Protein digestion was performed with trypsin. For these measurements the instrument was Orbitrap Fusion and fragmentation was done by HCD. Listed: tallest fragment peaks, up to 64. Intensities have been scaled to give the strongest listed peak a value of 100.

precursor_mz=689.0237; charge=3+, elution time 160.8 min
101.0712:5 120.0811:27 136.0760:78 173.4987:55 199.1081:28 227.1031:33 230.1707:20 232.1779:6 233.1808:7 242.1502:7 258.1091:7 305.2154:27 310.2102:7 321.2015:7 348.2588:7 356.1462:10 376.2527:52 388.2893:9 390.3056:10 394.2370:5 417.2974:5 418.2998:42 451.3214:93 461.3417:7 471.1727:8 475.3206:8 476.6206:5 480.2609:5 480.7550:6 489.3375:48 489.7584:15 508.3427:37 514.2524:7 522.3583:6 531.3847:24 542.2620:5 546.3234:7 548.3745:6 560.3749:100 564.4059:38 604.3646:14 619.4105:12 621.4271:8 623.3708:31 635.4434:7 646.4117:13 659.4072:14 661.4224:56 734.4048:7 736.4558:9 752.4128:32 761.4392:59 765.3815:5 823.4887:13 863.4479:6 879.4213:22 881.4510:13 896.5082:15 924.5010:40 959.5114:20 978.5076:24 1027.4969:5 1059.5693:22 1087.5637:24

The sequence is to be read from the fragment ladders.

The precursor m/z of 689.0237 at charge 3+ translates to a neutral mass of 2064.049 Da.

The y series goes from the C-terminus, and its starting value is water plus a proton (19.018):
y1 451.3214: +432.3036 = K(+304.21)
y2 508.3427: +57.0213 = G
y3 623.3708: +115.0281 = D
y4 752.4128: +129.0420 = E
y5 881.4510: +129.0382 = E
y6 978.5076: +97.0566 = P
Remaining mass between the last y ion and MH+: 1086.55 = a gap, left open

The b series goes from the N-terminus, and its starting value is a proton (1.007):
b1 418.2998: +417.2925 = L/I with the terminal +304.21
b2 531.3847: +113.0849 = L/I
b3 646.4117: +115.0270 = a mass that would fit D
b4 761.4392: +115.0275 = D
b5 924.5010: +163.0618 = Y
b6 1087.5637: +163.0627 = Y

Putting the steps together: (+304.21)-LL<115.0270>DYYPEEDGK(+304.21). This is not a full sequence. Mass does not tell L from I, so L stands for either.

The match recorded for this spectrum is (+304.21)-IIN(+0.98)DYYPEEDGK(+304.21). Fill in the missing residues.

N(+0.98) accounts for the 115.0270 gap (calc. 115.027).
Its calculated mass is 2064.055 Da, and the precursor gives 2064.049.

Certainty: 99%
Annotated peaks: Y immonium at 136.0760, int PE-CO at 199.1081, int PE at 227.1031, cleaved tag at 305.2154, int PEE at 356.1462, a1+ at 390.3056, b1+ at 418.2998, y1+ at 451.3214, int PEED at 471.1727, y6-H2O++ at 480.7550, y6++ at 489.7584, y2+ at 508.3427, b2+ at 531.3847, y3+ at 623.3708, b3+ at 646.4117, y4-H2O+ at 734.4048, y4+ at 752.4128, b4+ at 761.4392, y5-H2O+ at 863.4479, y5+ at 881.4510, a5+ at 896.5082, b5+ at 924.5010, y6+ at 978.5076, a6+ at 1059.5693, b6+ at 1087.5637